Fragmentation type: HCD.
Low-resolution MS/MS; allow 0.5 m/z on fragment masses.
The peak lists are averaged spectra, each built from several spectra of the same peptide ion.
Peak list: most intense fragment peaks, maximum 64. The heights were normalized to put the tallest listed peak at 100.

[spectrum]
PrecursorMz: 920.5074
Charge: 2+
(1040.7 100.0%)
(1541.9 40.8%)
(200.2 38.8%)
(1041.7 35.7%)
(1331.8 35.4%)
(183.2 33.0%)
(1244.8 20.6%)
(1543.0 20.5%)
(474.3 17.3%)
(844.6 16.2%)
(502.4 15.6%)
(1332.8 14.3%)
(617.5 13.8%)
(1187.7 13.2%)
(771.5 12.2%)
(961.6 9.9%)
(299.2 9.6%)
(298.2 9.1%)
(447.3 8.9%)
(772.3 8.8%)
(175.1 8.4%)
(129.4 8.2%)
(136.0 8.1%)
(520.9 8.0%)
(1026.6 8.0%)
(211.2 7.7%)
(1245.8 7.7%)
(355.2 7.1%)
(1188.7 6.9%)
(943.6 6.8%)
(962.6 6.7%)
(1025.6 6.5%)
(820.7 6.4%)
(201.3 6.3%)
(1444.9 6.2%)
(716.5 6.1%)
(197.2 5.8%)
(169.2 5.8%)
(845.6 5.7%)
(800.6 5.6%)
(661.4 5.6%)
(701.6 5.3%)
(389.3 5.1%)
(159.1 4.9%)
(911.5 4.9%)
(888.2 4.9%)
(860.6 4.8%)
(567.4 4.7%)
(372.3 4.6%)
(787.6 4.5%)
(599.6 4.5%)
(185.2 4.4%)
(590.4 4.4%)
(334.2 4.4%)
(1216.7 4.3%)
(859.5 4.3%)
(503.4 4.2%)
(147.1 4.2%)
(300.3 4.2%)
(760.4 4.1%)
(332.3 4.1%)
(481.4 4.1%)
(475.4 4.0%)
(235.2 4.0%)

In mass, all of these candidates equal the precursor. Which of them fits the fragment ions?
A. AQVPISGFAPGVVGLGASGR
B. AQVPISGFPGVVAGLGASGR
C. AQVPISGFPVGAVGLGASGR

Selected: C, AQVPISGFPVGAVGLGASGR.

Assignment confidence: near certain
Assignments: {"y12": 1040.7, "y17": 1541.9, "b2": 200.2, "y12 M+1": 1041.7, "y15": 1331.8, "b2-NH3": 183.2, "y14": 1244.8, "y17 M+1": 1543.0, "y10": 844.6, "y15 M+1": 1332.8, "y7": 617.5, "y13": 1187.7, "y17++": 771.5, "b3": 299.2, "y5": 447.3, "y1": 175.1, "y12++": 520.9, "y14 M+1": 1245.8, "y13 M+1": 1188.7, "y11": 943.6, "a11": 1025.6, "y16": 1444.9, "y8": 716.5, "y10 M+1": 845.6, "b8": 800.6, "parent-H2O++": 911.5, "y4-H2O": 372.3, "y9": 787.6, "a5": 481.4}